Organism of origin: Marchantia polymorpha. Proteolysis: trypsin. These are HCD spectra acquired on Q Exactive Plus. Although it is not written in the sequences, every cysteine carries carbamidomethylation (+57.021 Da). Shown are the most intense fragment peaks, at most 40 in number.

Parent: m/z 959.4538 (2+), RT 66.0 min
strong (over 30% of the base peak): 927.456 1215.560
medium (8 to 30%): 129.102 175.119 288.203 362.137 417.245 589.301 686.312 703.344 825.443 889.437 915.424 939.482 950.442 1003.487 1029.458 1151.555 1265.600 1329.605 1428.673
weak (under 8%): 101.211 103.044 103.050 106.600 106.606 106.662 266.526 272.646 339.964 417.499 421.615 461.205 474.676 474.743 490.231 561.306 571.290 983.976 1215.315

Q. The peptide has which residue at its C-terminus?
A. Arginine (R).

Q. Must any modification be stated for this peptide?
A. Modified: yes (oxidation on M12).

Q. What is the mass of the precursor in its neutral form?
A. 1916.893 Da, obtained as 2 × (m/z − 1.00728).

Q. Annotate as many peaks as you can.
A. 175.12: y1 +R; 288.20: y2 +L; 417.25: y3 +E; 889.44: y7; 1003.49: y8 +N; 1215.56: y10 +PD; 1329.61: y11 +N; 1428.67: y12 +V; 490.23: b4; 589.30: b5 +V; 703.34: b6 +N; 915.42: b8 +PD; 1029.46: b9 +N; 825.44: y7-CH4SO; 939.48: y8-CH4SO; 571.29: b5-H2O; 686.31: b6-NH3; 561.31: a5; 927.46: precursor-CH4SO++; 950.44: precursor-H2O++; 362.14: internal TME; 461.21: internal TMEV

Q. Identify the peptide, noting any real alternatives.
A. {"KTMEVNPDNPIM(+15.99)DELR": "secure, 99%"}

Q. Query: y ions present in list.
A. y1, y2, y3, y7, y8, y10, y11 and y12.

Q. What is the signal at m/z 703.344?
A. The annotation at m/z 703.344 is b6, which stands for the first 6 residues (KTMEVN), charge 1+.

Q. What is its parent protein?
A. Histidine kinase/HSP90-like ATPase domain-containing protein (AXG93_4689s1050, A0A176WK91), residues 607 to 622.

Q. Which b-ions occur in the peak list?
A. b4, b5, b6, b8 and b9.